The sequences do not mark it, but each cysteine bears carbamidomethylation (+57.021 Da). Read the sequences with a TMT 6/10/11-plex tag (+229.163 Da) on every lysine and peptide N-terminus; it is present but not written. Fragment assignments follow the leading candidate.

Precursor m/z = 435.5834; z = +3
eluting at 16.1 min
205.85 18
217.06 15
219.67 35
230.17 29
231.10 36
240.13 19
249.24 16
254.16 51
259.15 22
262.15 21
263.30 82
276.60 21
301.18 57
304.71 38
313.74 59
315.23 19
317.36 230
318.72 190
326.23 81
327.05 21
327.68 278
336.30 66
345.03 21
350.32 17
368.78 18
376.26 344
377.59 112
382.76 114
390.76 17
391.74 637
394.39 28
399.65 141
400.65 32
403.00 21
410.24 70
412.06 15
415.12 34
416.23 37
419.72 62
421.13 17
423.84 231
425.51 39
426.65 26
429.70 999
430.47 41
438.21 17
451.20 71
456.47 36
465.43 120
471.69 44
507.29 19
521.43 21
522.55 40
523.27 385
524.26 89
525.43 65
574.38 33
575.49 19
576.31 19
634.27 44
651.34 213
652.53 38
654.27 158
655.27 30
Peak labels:
263.30,b3++
301.18,b1
318.72,b4-H2O++
326.23,y3++
327.68,b4++
376.26,y1
382.76,b5-H2O++
391.74,b5++
410.24,a2
429.70,precursor-H2O+++
465.43,b6++
523.27,y2
524.26,y2 isotope
651.34,y3
652.53,y3 isotope
654.27,b4
655.27,b4 isotope
Plausible peptides:
#1 AHSEQFK	firm
Modified residues: only the fixed ones; Formula: C53[13C]8H95N13[15N]2O16; Theoretical neutral mass: 1303.7290 Da; Explained intensity: 65%; Bond coverage: 5 of 6; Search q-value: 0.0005; Protein: TBC1 domain family member 8B (Tbc1d8b, A3KGB4); Residues: 282-288; Protein's organism: Mus musculus; Residues the ladder does not order: H2-S3

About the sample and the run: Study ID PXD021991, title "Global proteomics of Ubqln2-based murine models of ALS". The study covers Homo sapiens and Mus musculus. Conditions of this sample: material: hippocampus; tmt channels: Ubqln2 knockout and wild type littermates mixed; method: TMT10-plex SPS-MS3, Orbitrap Fusion; fraction: 4. The digestion used trypsin. Fragmentation method: CID. Fragments were measured at unit resolution, so match them within 0.5 m/z.